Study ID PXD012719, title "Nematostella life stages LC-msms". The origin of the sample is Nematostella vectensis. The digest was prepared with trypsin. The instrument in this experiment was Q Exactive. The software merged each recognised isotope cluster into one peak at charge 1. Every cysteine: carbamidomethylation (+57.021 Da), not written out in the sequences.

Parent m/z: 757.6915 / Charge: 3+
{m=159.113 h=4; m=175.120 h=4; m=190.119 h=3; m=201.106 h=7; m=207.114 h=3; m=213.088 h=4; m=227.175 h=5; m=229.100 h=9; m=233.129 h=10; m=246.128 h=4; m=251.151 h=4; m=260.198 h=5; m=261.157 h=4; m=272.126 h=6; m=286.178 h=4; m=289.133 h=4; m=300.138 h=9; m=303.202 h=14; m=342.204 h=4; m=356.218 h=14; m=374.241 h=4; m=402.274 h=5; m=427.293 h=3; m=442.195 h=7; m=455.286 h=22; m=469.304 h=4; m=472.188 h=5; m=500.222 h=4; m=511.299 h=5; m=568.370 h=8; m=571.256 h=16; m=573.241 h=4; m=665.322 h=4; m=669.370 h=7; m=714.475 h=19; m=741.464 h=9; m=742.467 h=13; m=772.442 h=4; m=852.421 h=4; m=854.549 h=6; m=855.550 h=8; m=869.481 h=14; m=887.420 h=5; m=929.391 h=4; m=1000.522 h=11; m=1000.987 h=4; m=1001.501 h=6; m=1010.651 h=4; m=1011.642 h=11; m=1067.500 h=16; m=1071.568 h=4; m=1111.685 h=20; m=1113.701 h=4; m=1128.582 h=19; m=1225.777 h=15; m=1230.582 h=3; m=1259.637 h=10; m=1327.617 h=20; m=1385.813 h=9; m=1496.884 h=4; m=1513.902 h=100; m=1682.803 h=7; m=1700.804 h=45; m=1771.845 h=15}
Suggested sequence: VGDPMAPDTQMGAMISSAHLNK, 99%
Modified residues: none
Formula: C94H155N27O32S3
Theoretical neutral mass: 2270.0494 Da
Mass error: +1.5 ppm
Cleavages seen: 12 of 21
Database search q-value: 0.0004
Precursor neutral mass: 2270.053 Da
Order not fixed by the main ion series: V1-D3, P4-M5, P7-Q10, I15-S16, S17-A18, N21-K22
Interpreted peaks: 261.16 is y2+, 374.24 is y3+, 511.30 is y4+, 669.37 is y6+, 869.48 is y8+, 1000.52 is y9+, 1071.57 is y10+, 1128.58 is y11+, 1259.64 is y12+, 1700.80 is y16+, 1771.85 is y17+, 272.13 is b3+, 500.22 is b5+, 571.26 is b6+, 1682.80 is y16-H2O+, 300.14 is internal PMA, 442.20 is internal PDTQ